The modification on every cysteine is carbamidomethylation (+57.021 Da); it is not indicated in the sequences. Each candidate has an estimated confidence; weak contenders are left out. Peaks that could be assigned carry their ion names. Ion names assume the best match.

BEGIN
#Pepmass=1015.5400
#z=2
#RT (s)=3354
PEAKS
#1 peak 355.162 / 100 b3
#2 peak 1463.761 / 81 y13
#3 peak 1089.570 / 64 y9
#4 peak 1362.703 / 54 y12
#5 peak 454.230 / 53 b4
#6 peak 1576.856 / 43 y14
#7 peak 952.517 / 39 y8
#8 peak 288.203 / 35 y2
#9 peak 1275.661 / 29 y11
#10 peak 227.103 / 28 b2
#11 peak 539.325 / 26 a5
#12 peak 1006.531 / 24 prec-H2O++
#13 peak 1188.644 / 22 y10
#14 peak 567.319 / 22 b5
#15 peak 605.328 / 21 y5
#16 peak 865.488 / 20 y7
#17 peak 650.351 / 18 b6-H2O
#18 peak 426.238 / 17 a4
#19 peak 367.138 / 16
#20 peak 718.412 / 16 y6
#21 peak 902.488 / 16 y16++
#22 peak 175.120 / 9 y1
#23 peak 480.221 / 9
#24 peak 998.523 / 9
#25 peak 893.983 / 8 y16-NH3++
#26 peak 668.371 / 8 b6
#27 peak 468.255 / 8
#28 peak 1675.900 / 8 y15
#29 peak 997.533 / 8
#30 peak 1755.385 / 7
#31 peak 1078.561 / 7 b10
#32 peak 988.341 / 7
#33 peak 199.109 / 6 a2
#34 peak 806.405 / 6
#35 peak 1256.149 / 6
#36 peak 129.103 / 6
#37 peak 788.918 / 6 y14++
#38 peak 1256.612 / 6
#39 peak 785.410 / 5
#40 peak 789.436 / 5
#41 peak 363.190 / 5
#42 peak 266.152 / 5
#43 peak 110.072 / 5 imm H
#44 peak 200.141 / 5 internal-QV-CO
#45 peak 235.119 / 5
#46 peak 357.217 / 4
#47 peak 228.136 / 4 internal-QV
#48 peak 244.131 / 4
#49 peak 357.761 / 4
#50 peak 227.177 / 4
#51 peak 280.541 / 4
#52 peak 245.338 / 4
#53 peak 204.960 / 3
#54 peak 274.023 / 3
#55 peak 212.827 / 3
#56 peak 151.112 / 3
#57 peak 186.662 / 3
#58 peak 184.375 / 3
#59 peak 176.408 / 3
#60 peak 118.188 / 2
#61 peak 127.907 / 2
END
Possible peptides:
* PEQVLTSSVHSFLSTELR (prob. 99%)
PTMs: none; Molecular formula: C89H144N24O30; Precursor error: +8.6 ppm; Cleavages seen: 14 of 17; Organism: Homo sapiens; Order not fixed by the main ion series: P1-E2, S14-E16

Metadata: Derived from Homo sapiens. How were the ions fragmented? By HCD.